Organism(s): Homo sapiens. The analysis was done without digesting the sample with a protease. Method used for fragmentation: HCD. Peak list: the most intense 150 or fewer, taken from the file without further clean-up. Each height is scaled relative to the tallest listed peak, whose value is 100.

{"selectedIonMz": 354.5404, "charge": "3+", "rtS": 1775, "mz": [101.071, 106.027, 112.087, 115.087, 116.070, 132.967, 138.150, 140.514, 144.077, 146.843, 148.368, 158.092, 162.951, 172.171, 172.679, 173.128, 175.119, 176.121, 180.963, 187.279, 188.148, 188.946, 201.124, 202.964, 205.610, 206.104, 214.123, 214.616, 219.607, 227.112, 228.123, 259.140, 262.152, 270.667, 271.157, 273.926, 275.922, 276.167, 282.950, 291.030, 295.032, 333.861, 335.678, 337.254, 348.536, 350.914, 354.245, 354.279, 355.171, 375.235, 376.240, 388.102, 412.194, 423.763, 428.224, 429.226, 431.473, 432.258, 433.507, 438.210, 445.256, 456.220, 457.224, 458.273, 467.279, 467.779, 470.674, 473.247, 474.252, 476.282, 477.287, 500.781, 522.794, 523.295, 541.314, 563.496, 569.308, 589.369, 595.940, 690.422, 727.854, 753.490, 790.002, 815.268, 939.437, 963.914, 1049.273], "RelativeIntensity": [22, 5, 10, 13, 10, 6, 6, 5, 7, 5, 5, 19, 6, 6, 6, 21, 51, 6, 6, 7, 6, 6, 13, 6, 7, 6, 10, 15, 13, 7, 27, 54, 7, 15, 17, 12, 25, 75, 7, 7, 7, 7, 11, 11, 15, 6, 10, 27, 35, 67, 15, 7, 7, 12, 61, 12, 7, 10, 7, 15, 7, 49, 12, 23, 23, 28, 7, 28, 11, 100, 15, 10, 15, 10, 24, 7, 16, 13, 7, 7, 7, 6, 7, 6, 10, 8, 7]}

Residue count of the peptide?
Residue count: 9.

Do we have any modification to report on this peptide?
No modifications to list.

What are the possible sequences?
QSRTITVTR
Chance of being right: 99%

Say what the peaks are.
- y4, 476.28
- y2, 276.17
- y3, 375.24
- y2-NH3, 259.14
- y1, 175.12
- b4-NH3, 456.22
- b4, 473.25
- b4-H2O(2+), 228.12
- y4-H2O, 458.27
- y8(2+), 467.28
- a1, 101.07
- internal TV-CO, 173.13
- y1-NH3, 158.09
- b5-NH3, 569.31
- precursor-H2O(3+), 348.54
- y3+i, 376.24
- y4+i, 477.29
- internal TV, 201.12
- y5, 589.37
- y7(2+), 423.76
- b4-NH3+i, 457.22
- b4+i, 474.25
- b6-NH3(2+), 335.68
- imm(R-NH3), 112.09
- y6, 690.42
- a4, 445.26
- y1+i, 176.12

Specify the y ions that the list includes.
y1, y2, y3, y4, y5, y6, y7 and y8.